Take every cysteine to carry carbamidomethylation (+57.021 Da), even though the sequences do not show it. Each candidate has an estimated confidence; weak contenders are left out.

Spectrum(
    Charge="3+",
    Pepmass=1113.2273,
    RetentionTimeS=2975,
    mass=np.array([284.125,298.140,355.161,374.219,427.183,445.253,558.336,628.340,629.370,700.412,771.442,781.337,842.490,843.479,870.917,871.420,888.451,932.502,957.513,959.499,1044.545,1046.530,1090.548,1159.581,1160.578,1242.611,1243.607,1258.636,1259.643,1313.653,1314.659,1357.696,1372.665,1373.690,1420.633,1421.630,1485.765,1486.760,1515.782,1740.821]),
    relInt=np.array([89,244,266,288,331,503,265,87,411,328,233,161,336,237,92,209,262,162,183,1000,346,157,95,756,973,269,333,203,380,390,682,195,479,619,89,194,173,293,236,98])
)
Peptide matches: {"AASLREPYAPGEAPEAELLNVDSDAAAAIAAQR": 0.99}
Elemental formula: C143H229N41O51
Calculated mass: 3336.6586 Da
Mass error: +0.4 ppm
Intensity explained: 73%
Bond coverage: 18 of 32
Protein: GCN5 family acetyltransferase (WJ33_02355, A0A103RUE4)
Residues: 23-55
Annotation: 374.219 (y3), 445.253 (y4), 558.336 (y5), 629.370 (y6), 700.412 (y7), 771.442 (y8), 842.490 (y9), 957.513 (y10), 1044.545 (y11), 1159.581 (y12), 1258.636 (y13), 1372.665 (y14), 1485.765 (y15), 628.340 (b6), 888.451 (b8), 959.499 (b9), 1242.611 (b12), 1313.653 (b13), 871.420 (b8-NH3), 284.125 (internal PGE), 298.140 (internal EAP), 355.161 (internal APGE), 427.183 (internal EAPE), 1160.578 (y12 isotope), 1243.607 (b12 isotope), 1486.760 (y15 isotope)

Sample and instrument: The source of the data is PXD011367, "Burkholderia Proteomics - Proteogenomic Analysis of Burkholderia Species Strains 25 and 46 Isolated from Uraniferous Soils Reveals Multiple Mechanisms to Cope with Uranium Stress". This sample is of Burkholderia sp. H5.7(2011) origin. Sample conditions: strain: SRS-46; genome: SAMN08567954; material: cells; treatment: untreated (no uranium); dose: 0 µM uranium; time: 1 day; medium: 4 M medium with 0.04% yeast extract. Protein cleavage by trypsin. The spectra were recorded on Q Exactive.